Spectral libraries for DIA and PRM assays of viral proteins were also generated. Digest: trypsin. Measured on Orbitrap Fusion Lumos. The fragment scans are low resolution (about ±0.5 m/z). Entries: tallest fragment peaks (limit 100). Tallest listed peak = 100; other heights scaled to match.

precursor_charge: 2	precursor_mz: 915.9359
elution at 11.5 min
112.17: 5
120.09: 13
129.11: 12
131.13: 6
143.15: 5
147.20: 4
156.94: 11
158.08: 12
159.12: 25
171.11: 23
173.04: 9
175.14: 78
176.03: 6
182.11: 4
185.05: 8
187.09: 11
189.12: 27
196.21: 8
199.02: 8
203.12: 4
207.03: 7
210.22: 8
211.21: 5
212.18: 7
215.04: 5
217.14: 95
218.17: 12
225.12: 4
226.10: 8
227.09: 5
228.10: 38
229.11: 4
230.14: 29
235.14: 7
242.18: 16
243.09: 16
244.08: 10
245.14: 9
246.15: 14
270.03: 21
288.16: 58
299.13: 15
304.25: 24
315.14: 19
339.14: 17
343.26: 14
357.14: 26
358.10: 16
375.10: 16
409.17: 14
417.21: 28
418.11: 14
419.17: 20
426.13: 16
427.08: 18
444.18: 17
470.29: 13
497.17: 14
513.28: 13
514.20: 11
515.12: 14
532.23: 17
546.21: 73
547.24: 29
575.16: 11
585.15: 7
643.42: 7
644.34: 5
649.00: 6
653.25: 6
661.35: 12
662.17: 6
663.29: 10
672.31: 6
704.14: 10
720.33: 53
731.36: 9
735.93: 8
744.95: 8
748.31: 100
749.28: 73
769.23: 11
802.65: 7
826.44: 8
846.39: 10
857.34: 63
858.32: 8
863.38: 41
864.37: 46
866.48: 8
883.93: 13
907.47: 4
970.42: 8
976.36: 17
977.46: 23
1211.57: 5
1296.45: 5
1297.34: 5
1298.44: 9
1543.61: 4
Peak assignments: 175.14 (y1), 288.16 (y2), 419.17 (y3), 532.23 (y4), 663.29 (y5), 720.33 (y6), 857.34 (y7), 970.42 (y8), 744.95 (y12++), 173.04 (b2), 230.14 (b3), 343.26 (b4), 585.15 (b6), 1543.61 (b14), 158.08 (y1-NH3), 735.93 (y12-H2O++), 315.14 (a4), 858.32 (y7 iso1)
Candidates:
1. DGGLQNM[+15.9949]ELHGMIMLR | confident
Modifications: oxidation on M7; Mass error: -0.8 ppm; Bonds covered: 12 of 15; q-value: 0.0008; Observed mass: 1829.857 Da; Order taken from the database: D1-G2, Q5-N6, M7-E8